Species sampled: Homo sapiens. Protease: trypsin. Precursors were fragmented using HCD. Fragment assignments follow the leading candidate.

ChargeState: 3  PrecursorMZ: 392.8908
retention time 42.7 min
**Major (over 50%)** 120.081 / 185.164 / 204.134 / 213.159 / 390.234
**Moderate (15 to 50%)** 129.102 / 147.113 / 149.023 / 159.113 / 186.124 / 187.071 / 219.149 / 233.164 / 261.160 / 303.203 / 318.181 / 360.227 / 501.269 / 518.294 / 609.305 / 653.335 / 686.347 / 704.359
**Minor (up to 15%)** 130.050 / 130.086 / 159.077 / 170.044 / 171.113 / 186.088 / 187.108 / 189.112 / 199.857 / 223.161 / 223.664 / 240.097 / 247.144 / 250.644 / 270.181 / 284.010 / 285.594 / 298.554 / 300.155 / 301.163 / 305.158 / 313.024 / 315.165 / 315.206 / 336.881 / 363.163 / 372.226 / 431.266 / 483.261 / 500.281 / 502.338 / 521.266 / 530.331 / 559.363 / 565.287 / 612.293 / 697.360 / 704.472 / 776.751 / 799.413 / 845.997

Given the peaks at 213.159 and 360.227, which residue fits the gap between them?
The interval measures 147.068 and matches phenylalanine (F), residue mass 147.068.

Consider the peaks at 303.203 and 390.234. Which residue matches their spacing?
The distance between the peaks is 87.031, which fits the residue mass of serine (S), 87.032.

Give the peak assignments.
147.113 y1; 204.134 y2; 303.203 y3; 390.234 y4; 518.294 y5; 704.359 y7; 213.159 b2; 360.227 b3; 530.331 b5; 129.102 y1-H2O; 130.086 y1-NH3; 186.124 y2-H2O; 187.108 y2-NH3; 372.226 y4-H2O; 500.281 y5-H2O; 501.269 y5-NH3; 250.644 y5-H2O^2; 315.165 y6-H2O^2; 686.347 y7-H2O; 185.164 a2; 502.338 a5; 159.077 internal-GE-CO; 171.113 internal-LG; 187.071 internal-GE; 219.149 internal-VF-CO; 233.164 internal-FL-CO; 247.144 internal-VF; 261.160 internal-FL; 300.155 internal-LGE; 318.181 internal-FLG; 120.081 imm F

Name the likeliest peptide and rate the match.
LVFLGEQSVGK - 0.99

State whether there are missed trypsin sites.
Zero missed sites.

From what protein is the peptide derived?
Ras-related protein Rab-6A (RAB6A, P20340), residues 16 to 26 (not unique: other genes encoding it, 1).